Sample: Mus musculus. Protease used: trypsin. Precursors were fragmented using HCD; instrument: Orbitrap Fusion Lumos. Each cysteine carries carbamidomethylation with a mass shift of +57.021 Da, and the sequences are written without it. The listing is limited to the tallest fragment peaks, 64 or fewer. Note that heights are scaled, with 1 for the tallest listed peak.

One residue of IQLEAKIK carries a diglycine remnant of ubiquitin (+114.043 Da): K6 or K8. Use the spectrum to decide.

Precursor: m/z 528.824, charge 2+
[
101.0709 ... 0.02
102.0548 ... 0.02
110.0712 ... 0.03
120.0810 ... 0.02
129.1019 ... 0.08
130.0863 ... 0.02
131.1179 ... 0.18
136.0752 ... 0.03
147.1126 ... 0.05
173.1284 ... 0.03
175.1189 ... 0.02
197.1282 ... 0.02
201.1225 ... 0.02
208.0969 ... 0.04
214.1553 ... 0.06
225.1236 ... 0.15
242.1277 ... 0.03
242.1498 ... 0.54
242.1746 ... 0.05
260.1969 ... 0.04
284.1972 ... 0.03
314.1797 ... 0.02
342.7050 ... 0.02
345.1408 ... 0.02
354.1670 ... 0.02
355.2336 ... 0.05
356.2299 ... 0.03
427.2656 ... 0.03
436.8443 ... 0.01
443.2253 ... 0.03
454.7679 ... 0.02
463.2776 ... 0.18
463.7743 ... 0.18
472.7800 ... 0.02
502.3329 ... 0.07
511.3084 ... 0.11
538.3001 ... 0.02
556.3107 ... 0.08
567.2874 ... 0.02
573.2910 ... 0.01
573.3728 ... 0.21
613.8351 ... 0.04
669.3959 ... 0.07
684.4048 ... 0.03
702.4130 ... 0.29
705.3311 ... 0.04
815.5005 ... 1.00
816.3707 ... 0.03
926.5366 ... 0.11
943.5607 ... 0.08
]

The modification is on K6: IQLEAK[GG]IK. Ion evidence (y1+ at 147.1126 and y2+ at 260.1969) fits K6, not K8.

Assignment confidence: 99%
Labelled peaks: 101.0709 [imm Q]; 102.0548 [imm E]; 129.1019 [y1-H2O+]; 130.0863 [y1-NH3+]; 147.1126 [y1+]; 214.1553 [a2+]; 225.1236 [b2-NH3+]; 242.1498 [b2+]; 260.1969 [y2+]; 314.1797 [int AK[GG]]; 342.7050 [y5-H2O++]; 355.2336 [b3+]; 356.2299 [int K[GG]I]; 427.2656 [int AK[GG]I]; 443.2253 [int EAK[GG]]; 463.2776 [y7-H2O++]; 463.7743 [y7-NH3++]; 502.3329 [y3+]; 556.3107 [int LEAK[GG]]; 573.3728 [y4+]; 684.4048 [y5-H2O+]; 702.4130 [y5+]; 815.5005 [y6+]; 926.5366 [y7-NH3+]; 943.5607 [y7+]